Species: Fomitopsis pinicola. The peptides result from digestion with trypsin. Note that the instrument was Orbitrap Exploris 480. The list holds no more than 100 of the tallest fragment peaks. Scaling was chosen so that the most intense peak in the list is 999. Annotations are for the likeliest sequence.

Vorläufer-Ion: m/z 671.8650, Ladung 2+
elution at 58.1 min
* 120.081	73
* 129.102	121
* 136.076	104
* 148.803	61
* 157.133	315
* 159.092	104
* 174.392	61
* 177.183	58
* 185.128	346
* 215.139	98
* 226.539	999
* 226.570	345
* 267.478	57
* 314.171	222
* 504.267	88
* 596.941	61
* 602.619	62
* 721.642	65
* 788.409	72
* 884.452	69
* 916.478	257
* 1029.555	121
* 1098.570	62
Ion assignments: y4 at 504.267; y7 +NAV at 788.409; y9 +GA at 916.478; y10 +I at 1029.555; b2 +AL at 185.128; b3 +E at 314.171; y1-H2O at 129.102; a2 at 157.133
Potential peptides:
1. ALEIGANAVDLEK (0.90)
Formula: C58H99N15O21
Calculated mass: 1341.7140 Da
Intensity explained: 40%